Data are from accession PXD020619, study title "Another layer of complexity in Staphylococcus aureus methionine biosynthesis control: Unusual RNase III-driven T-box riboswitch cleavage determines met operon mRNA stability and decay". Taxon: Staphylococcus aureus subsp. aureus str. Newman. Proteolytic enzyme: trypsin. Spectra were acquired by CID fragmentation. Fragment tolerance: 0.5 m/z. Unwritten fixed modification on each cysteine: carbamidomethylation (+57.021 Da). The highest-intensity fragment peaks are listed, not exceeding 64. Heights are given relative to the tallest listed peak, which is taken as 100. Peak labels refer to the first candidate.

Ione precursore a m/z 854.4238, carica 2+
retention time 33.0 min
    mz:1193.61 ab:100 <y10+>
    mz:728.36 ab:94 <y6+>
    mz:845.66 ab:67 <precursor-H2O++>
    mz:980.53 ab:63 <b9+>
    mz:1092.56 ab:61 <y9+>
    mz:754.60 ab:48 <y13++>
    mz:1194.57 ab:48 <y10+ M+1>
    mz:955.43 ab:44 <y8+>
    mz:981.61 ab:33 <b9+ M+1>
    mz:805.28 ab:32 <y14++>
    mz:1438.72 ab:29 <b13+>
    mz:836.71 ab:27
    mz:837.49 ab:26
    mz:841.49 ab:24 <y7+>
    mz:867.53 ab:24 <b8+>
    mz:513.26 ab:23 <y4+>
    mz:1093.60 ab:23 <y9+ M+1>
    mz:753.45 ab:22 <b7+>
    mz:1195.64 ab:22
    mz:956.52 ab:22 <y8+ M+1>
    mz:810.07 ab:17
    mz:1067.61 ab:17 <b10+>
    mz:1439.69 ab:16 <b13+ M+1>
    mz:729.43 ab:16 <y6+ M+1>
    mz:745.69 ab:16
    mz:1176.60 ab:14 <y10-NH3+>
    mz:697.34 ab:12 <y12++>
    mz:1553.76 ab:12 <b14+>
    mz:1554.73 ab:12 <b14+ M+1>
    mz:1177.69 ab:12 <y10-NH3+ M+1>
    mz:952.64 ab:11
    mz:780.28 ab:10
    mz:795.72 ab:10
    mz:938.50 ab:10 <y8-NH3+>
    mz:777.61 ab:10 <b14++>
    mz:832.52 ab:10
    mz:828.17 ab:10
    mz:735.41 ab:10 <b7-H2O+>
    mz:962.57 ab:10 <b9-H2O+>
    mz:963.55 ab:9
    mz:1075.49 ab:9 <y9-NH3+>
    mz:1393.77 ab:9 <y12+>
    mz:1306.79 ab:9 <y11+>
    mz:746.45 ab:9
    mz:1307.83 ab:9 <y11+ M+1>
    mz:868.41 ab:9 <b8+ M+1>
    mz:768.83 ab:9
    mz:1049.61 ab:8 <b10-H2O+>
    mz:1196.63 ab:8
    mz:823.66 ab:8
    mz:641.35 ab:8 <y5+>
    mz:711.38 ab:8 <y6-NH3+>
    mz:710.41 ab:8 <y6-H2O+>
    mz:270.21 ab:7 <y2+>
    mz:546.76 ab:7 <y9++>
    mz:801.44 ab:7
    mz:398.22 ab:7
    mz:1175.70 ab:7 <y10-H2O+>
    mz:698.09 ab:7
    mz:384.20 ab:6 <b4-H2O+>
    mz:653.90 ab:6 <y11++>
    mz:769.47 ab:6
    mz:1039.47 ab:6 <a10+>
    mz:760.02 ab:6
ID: VTNSITHNISQNEDK(+8.01), probability 0.99
Mods: a heavy SILAC label on K15
Chemical formula: C63[13C]6H114N20[15N]2O28
Calculated monoisotopic mass: 1706.8315 Da
Precursor error: +0.9 ppm
Share of listed intensity explained: 81%
Bond coverage: 13 of 14
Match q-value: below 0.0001
From protein: UPF0478 protein SAV1739 (SAV1739, Q99TC5)
Protein positions: 100-114
Species: Staphylococcus aureus
Precursor neutral mass: 1706.833 Da
Residues the ladder does not order: N12-E13